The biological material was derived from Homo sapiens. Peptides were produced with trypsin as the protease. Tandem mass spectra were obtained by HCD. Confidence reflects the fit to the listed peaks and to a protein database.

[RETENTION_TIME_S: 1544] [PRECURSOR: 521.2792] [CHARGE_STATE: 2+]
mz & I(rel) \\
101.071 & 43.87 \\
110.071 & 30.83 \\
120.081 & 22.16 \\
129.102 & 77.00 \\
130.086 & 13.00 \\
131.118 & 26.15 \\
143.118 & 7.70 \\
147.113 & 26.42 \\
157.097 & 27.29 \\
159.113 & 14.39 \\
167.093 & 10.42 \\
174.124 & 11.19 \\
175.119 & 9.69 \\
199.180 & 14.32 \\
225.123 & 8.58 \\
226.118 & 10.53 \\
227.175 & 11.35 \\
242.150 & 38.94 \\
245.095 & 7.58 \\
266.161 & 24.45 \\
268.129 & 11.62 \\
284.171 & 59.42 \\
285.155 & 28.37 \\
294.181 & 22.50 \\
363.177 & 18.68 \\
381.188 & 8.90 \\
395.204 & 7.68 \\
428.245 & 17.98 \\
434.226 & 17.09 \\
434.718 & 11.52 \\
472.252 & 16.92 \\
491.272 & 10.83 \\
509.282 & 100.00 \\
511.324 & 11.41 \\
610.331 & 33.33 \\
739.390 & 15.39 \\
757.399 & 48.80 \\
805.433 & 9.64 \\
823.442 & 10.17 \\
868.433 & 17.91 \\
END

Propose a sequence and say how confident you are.
(+43.01)-LQFTPQHK
P(correct): 0.99
Next best: none in contention

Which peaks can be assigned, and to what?
509.282 -> y4, 129.102 -> a1, 284.171 -> y2, 757.399 -> y6, 101.071 -> Imm-Q, 610.331 -> y5, 110.071 -> Imm-H, 285.155 -> b2, 157.097 -> b1, 147.113 -> y1, 266.161 -> y2-H2O, 120.081 -> Imm-F, 363.177 -> internal PQH, 868.433 -> y7-NH3, 434.226 -> y7-H2O++, 739.390 -> y6-H2O, 130.086 -> y1-NH3, 268.129 -> b2-NH3, 434.718 -> y7-NH3++, 491.272 -> y4-H2O, 226.118 -> internal PQ, 395.204 -> y3-NH3

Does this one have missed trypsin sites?
There are none.

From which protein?
Fermitin family homolog 2 (FERMT2, Q96AC1), residues 90 to 97.

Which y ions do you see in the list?
y1, y2, y4, y5 and y6.

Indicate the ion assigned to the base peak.
Ion: y4. m/z: 509.282. Corresponds to the last 4 residues (PQHK), charge 1+.